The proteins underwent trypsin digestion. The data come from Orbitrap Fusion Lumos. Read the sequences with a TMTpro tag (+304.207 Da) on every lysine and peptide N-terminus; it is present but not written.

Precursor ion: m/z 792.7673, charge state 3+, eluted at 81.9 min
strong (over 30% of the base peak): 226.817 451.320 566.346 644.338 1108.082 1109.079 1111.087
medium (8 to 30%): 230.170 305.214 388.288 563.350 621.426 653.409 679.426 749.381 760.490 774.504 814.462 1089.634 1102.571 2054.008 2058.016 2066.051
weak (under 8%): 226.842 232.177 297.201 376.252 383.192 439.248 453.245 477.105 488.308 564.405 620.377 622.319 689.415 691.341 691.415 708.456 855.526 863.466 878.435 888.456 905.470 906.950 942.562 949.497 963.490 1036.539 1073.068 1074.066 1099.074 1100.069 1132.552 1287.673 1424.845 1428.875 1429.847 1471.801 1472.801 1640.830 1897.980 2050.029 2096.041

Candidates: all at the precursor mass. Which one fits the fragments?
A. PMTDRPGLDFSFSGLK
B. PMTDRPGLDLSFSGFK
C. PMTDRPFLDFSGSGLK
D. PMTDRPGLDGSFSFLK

Answer: A
In terms of matched b and y ions, the counts are 16 for A, 10 for B, 12 for C and 12 for D.

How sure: near certain, 99%
Peak labels: y1 at 451.320 | y2 at 564.405 | y3 at 621.426 | y4 at 708.456 | y5 at 855.526 | y6 at 942.562 | y7 at 1089.634 | y11 at 1471.801 | y12(2+) at 814.462 | b4 at 749.381 | b5(2+) at 453.245 | b9 at 1287.673 | b9(2+) at 644.338 | b13(2+) at 878.435 | b14(2+) at 906.950 | b15(2+) at 963.490 | y13-NH3(2+) at 863.466 | b5-NH3 at 888.456 | int PGLD at 383.192 | cleaved tag at 305.214 | y11+i at 1472.801